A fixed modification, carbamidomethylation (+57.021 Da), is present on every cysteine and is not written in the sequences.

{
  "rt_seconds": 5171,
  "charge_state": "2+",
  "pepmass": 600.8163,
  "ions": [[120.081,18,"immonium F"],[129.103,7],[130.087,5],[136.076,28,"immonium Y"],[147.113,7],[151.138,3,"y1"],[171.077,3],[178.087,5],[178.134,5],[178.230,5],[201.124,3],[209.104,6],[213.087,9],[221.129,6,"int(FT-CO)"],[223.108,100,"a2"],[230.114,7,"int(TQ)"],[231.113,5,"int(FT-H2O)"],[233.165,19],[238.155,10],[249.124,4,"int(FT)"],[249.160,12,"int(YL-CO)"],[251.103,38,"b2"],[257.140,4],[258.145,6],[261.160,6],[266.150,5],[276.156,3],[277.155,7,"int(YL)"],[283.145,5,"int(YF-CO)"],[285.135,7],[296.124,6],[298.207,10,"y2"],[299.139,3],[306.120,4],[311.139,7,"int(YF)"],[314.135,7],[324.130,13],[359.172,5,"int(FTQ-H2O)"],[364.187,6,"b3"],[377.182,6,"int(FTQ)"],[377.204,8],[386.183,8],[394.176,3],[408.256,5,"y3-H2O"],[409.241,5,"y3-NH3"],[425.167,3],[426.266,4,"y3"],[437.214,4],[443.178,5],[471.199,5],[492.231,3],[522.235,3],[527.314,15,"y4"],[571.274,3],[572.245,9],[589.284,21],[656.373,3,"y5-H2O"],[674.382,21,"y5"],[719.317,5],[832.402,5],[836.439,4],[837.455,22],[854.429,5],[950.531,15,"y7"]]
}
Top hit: SYLYFTQFK[Label:2H(4)] - very high
Molecular formula: C60H77[2H]4N11O15
Precursor mass error: +1.3 ppm
Bonds covered: 7 of 8
Protein: Myeloid-derived growth factor (MYDGF, Q969H8)
Protein positions: 101-109
Organism: Homo sapiens
Neutral mass: 1199.618 Da
Order not shown by the fragments: S1-Y2

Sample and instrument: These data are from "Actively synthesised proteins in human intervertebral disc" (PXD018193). Sample species: Homo sapiens. The sample: material: nucleus pulposus; clinical group: adolescent idiopathic scoliosis (young, non-degenerated); treatment: ex vivo explant culture with heavy arginine and lysine in hypoxia (1% oxygen); time: 7 days; medium: arginine- and lysine-free alpha-MEM with 10% dialysed FBS, Arg6 and Lys4. Proteins were cut into peptides with trypsin. Instrument = Orbitrap Fusion Lumos; fragmentation = HCD.